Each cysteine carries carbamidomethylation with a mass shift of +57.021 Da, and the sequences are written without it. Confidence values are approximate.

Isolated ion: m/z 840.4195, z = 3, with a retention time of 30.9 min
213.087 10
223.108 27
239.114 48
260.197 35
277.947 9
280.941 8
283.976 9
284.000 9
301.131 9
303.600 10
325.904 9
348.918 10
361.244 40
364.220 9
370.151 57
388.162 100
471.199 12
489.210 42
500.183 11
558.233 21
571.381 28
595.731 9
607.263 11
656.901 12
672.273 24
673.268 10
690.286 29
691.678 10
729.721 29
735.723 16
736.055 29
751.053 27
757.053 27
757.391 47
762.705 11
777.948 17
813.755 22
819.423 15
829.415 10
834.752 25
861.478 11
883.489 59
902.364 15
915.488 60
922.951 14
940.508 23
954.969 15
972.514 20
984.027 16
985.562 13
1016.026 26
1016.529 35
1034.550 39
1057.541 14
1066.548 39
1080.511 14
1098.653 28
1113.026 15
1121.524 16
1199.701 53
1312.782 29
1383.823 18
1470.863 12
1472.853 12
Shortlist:
1. SYHTSNPDM(ox)SALTLEREPITLK, 99%
Modifications: oxidation on M9
Calculated monoisotopic mass: 2518.2374 Da
Precursor error: -0.3 ppm
Backbone bonds with an ion: 15 of 21
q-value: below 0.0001
Species: Flavobacterium johnsoniae
Precursor neutral mass: 2518.237 Da
Ion assignments:
m/z 213.087: internal-PD
m/z 223.108: a2
m/z 239.114: internal-HT
m/z 260.197: y2
m/z 301.131: internal-YH
m/z 361.244: y3
m/z 370.151: b3-H2O
m/z 388.162: b3
m/z 471.199: b4-H2O
m/z 489.210: b4
m/z 558.233: b5-H2O
m/z 571.381: y5
m/z 595.731: b11-NH3^2+
m/z 656.901: y11^2+
m/z 672.273: b6-H2O
m/z 690.286: b6
m/z 757.053: y20^3+
m/z 757.391: y20^3+ isotope
m/z 834.752: precursor-NH3^3+
m/z 883.489: y16-CH4SO^2+
m/z 902.364: b8
m/z 915.488: y16^2+
m/z 940.508: y17-CH4SO^2+
m/z 972.514: y17^2+
m/z 984.027: y18-CH4SO^2+
m/z 985.562: y8
m/z 1016.026: y18^2+
m/z 1016.529: y18^2+ isotope
m/z 1034.550: y19-CH4SO^2+
m/z 1057.541: y19-H2O^2+
m/z 1066.548: y19^2+
m/z 1098.653: y9
m/z 1121.524: b20-H2O^2+
m/z 1199.701: y10
m/z 1312.782: y11
m/z 1383.823: y12
m/z 1470.863: y13

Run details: Species sampled: Flavobacterium johnsoniae UW101. Experimental condition: strain: UW101; extract: SDS-PAGE gel bands, trypsin digest. The enzyme used for digestion was trypsin. Mass spectrometer used: Orbitrap Fusion Lumos.